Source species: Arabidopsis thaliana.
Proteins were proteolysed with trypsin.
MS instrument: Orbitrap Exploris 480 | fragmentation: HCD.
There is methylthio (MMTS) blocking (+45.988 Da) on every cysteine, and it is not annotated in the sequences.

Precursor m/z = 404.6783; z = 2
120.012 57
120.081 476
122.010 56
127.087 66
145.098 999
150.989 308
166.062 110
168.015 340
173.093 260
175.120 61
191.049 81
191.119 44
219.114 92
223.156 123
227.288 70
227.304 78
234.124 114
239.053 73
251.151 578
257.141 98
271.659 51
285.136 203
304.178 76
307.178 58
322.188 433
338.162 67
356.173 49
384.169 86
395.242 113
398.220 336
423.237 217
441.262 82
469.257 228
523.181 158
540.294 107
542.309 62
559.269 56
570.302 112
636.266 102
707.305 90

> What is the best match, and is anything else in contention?
TALHFAC (99%)

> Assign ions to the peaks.
145.10 -> a2, 251.15 -> internal LH, 120.08 -> immonium F, 322.19 -> internal ALH, 168.02 -> y1, 398.22 -> internal LHF, 173.09 -> b2, 469.26 -> internal ALHF, 423.24 -> b4, 285.14 -> internal HF, 523.18 -> y4, 223.16 -> internal LH-CO, 395.24 -> a4, 570.30 -> b5, 636.27 -> y5, 257.14 -> internal HF-CO, 219.11 -> internal FA, 707.31 -> y6, 239.05 -> y2, 542.31 -> a5, 356.17 -> internal HFA, 191.12 -> internal FA-CO